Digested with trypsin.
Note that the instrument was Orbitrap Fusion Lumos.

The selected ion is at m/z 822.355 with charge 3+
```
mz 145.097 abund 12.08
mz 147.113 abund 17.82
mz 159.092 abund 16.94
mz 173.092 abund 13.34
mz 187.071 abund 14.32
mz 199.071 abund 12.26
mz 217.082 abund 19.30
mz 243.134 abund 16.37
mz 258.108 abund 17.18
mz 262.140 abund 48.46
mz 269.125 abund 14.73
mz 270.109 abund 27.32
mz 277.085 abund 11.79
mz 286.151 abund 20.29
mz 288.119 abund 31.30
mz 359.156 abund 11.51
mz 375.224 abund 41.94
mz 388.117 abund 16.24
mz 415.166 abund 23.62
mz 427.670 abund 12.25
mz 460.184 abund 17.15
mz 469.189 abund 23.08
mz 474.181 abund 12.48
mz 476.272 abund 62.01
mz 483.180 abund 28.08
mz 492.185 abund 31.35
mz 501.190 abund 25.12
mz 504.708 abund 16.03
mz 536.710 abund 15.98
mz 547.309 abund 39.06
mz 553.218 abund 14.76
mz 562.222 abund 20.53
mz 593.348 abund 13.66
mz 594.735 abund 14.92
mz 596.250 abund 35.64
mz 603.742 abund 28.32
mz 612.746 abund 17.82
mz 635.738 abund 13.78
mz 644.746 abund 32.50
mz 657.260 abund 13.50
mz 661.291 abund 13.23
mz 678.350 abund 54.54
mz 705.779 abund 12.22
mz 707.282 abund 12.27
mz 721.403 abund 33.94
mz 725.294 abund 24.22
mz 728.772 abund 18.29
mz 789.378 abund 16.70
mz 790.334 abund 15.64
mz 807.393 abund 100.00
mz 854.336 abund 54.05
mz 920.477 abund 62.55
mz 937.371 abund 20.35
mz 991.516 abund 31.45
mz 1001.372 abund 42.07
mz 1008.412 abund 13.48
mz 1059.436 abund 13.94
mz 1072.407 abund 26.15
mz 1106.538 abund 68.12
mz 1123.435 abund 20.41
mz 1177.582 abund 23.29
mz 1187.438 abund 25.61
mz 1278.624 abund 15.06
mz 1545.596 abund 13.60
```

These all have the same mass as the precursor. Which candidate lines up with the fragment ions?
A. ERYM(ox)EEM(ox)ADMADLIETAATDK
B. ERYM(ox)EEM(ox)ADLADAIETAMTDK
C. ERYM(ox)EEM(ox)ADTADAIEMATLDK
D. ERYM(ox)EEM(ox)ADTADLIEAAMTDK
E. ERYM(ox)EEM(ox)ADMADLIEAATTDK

Choice C (ERYM(ox)EEM(ox)ADTADAIEMATLDK).

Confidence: 99%
Explained peaks: {"internal-TA-CO": 145.097, "y1": 147.113, "internal-TA": 173.092, "internal-AD": 187.071, "internal-DT-H2O": 199.071, "internal-DT": 217.082, "internal-IE": 243.134, "internal-ADA": 258.108, "y2": 262.140, "b2-NH3": 269.125, "internal-ADT-H2O": 270.109, "internal-M(ox)E": 277.085, "b2": 286.151, "internal-ADT": 288.119, "internal-ADTA": 359.156, "y3": 375.224, "b6^2": 427.670, "y4": 476.272, "b7-H2O^2": 492.185, "b7^2": 501.190, "b8^2": 536.710, "y5": 547.309, "b4": 596.250, "b10-H2O^2": 635.738, "b10^2": 644.746, "b5-CH4SO": 661.291, "y6": 678.350, "b5-H2O": 707.282, "b5": 725.294, "b12-H2O^2": 728.772, "y7-H2O": 789.378, "b6-CH4SO": 790.334, "y7": 807.393, "b6": 854.336, "y8": 920.477, "b7-CH4SO": 937.371, "y9": 991.516, "b7": 1001.372, "b8-CH4SO": 1008.412, "b8": 1072.407, "y10": 1106.538, "b9-CH4SO": 1123.435, "y11": 1177.582, "b9": 1187.438, "y12": 1278.624, "b13": 1545.596}